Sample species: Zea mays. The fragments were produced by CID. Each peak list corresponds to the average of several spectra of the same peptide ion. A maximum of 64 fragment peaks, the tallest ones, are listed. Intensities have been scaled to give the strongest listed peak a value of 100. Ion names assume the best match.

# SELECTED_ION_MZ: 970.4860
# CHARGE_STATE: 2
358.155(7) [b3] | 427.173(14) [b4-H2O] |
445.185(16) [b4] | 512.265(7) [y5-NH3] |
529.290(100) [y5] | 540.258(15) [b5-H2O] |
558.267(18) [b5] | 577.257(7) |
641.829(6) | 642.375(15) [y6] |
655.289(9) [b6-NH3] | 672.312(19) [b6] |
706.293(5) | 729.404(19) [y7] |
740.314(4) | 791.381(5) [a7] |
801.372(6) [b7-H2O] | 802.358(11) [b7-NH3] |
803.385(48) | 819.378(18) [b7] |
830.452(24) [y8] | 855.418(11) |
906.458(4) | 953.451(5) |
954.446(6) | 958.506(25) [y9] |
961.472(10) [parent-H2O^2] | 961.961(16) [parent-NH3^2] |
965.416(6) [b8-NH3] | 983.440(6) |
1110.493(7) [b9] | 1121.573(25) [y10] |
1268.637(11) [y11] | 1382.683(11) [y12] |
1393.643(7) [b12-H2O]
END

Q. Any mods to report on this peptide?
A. No, none to report.

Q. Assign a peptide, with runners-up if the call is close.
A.
1. LEDSINFYQTSIPDVAK - 99%